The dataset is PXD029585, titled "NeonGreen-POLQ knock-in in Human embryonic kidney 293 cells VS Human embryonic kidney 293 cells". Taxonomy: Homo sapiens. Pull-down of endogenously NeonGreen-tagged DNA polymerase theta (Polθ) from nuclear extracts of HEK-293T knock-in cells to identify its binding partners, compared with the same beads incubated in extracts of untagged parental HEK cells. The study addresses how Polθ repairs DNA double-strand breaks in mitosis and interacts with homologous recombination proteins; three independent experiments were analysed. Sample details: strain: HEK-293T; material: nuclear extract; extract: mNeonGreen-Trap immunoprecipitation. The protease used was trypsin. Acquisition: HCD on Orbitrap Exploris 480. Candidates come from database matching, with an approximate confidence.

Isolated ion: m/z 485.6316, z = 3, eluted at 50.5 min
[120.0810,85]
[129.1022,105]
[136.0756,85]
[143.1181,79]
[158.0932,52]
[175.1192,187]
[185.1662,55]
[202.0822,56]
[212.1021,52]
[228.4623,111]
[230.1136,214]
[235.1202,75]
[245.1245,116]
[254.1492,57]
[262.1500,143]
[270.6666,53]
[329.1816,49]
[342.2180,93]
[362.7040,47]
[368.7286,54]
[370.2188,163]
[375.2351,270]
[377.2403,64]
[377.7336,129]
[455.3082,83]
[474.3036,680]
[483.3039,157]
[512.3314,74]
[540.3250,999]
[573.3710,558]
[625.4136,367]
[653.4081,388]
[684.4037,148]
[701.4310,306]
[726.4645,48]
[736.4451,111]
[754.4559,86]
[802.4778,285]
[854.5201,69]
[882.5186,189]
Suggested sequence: RAAAIGITQVVISR (firm)
Modifications: none | Calculated mass: 1453.8729 Da | Cleavages seen: 10 of 13 | From protein: Sideroflexin-2 (SFXN2, Q96NB2) | Taxon: Homo sapiens | Precursor neutral mass: 1453.873 Da
Peak labels: b6+ (540.3250), y4+ (474.3036), y5+ (573.3710), b7+ (653.4081), a7+ (625.4136), y6+ (701.4310), y7+ (802.4778), y3+ (375.2351), int. TQ (230.1136), b9+ (882.5186), y1+ (175.1192), b4+ (370.2188), b5+ (483.3039), y6-NH3+ (684.4037), y2+ (262.1500), b8++ (377.7336), y2-NH3+ (245.1245), b8-H2O+ (736.4451), y6-H2O++ (342.2180), b8+ (754.4559), a5+ (455.3082), a6+ (512.3314), a9+ (854.5201), b8-H2O++ (368.7286), b6++ (270.6666), y1-NH3+ (158.0932), int. TQ-H2O (212.1021), int. TQV (329.1816), a8+ (726.4645)